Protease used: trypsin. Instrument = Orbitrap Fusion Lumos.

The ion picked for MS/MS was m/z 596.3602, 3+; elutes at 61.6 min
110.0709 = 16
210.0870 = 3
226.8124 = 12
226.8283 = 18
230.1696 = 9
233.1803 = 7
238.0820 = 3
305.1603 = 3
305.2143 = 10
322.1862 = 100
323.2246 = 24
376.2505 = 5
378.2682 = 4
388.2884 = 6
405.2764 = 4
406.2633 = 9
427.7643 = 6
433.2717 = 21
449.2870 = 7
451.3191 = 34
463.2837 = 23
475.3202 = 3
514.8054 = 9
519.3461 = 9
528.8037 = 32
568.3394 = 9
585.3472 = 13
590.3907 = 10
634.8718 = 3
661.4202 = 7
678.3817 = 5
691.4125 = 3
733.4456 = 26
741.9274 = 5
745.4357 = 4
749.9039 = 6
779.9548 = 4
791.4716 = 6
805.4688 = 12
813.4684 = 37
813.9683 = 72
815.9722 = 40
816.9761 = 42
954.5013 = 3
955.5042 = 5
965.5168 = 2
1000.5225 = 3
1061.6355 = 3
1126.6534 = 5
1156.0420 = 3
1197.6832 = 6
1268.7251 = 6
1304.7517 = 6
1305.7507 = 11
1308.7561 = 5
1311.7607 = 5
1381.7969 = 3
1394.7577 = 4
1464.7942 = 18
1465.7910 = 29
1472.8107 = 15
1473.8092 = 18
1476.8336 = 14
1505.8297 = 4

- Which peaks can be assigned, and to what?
  y2 322.1862, b9++ 733.4456, b6 805.4688, whole tag 305.2143, b3 590.3907, b1 406.2633, b2 519.3461, b4 661.4202, y8 1197.6832, y9 1268.7251, y7 1126.6534, a1 378.2682, y9++ 634.8718, y10 1381.7969, y10++ 691.4125, y2-NH3 305.1603

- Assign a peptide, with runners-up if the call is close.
  [TMTpro]-TLAASGIK[TMTpro]DFR (confidence 0.99)